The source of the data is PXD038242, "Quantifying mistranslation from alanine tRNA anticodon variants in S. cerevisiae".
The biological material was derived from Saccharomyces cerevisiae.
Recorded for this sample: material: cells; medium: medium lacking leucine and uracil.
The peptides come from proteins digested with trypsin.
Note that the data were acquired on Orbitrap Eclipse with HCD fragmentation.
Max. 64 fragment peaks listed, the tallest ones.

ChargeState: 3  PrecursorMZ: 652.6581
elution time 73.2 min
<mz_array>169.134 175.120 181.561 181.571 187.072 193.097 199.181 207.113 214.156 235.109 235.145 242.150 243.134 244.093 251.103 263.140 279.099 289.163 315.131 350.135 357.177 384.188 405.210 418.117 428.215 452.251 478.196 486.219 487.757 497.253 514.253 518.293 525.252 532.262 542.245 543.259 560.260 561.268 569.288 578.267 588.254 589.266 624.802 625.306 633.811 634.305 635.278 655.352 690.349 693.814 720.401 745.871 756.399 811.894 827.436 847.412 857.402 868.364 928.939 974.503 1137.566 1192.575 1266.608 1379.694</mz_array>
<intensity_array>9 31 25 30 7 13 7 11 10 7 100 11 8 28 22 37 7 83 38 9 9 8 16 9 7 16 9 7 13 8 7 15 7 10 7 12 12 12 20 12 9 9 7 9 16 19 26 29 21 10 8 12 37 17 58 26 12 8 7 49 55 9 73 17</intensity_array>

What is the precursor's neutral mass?
1954.952 Da, the result of (m/z minus 1.00728) times 3.

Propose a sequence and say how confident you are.
VYADQIEYFATHITER
ID confidence: secure, 99%

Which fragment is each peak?
mz,ion
175.120,y1
187.072,AD internal
207.113,YA-CO internal
214.156,QI-CO internal
235.109,YA internal
235.145,a2
242.150,QI internal
243.134,IE internal
244.093,DQ internal
263.140,b2
315.131,ADQ internal
350.135,YAD internal
357.177,DQI internal
405.210,y3
428.215,ADQI internal
478.196,YADQ internal
486.219,DQIE internal
487.757,y8²⁺
518.293,y4
569.288,y9²⁺
624.802,y10-H2O²⁺
625.306,y10-H2O²⁺ 13C
633.811,y10²⁺
655.352,y5
690.349,b6
745.871,y12-NH3²⁺
756.399,y6
811.894,y13²⁺
827.436,y7
847.412,y14²⁺
928.939,y15²⁺
974.503,y8
1137.566,y9
1266.608,y10
1379.694,y11

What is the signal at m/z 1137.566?
The peak at m/z 1137.566 comes from y9, that is, the last 9 residues (YFATHITER), charge 1+.

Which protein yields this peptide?
2-isopropylmalate synthase (LEU4, P06208), residues 252 to 267.

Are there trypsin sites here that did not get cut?
Missed sites: 0.

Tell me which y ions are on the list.
y1, y3, y4, y5, y6, y7, y8, y9, y10, y11, y13, y14 and y15.